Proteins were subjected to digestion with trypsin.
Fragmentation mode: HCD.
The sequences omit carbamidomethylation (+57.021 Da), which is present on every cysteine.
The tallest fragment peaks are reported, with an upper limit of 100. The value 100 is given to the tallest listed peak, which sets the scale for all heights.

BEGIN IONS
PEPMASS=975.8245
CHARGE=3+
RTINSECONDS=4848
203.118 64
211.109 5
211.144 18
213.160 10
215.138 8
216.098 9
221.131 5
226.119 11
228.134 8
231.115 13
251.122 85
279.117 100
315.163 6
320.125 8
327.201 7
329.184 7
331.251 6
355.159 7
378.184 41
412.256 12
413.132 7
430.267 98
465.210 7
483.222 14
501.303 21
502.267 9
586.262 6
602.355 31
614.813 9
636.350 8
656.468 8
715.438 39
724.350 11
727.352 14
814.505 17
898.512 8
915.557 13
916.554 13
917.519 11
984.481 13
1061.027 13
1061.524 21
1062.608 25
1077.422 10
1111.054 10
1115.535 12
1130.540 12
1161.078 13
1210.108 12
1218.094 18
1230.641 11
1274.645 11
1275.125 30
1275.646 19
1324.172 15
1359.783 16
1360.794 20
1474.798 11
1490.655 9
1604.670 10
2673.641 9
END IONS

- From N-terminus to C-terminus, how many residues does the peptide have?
  26 residues.

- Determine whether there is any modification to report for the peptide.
  Modifications to report: none.

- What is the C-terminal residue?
  Lysine (K).

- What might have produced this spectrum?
  FMVINTVSFDHCDPSIFTVLTAPSVK
Probability correct: 0.99
Alternatives: -

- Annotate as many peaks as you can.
  b2 (279.12), y4 (430.27), a2 (251.12), b3 (378.18), y7 (715.44), y6 (602.36), y10 (1062.61), y5 (501.30), y19^2 iso1 (1061.52), y13 iso1 (1360.79), y22^2 (1218.09), y8 (814.51), y13 (1359.78), y24^2 (1324.17), y21^2 (1161.08), int. MV (231.12), y9 iso1 (916.55), y19^2 (1061.03), y9 (915.56), y4-H2O (412.26), y23^2 (1274.65), y14 (1474.80), int. VI (213.16), int. NT (216.10), int. IN (228.13), y9-NH3 (898.51), int. LT (215.14), int. VIN (327.20), int. INT (329.18)

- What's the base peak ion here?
  The m/z 279.117 peak is b2, meaning the first 2 residues (FM), charge 1+.

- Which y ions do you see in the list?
  y4, y5, y6, y7, y8, y9, y10, y13, y14, y19, y21, y22, y23 and y24.

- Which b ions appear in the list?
  b2 and b3.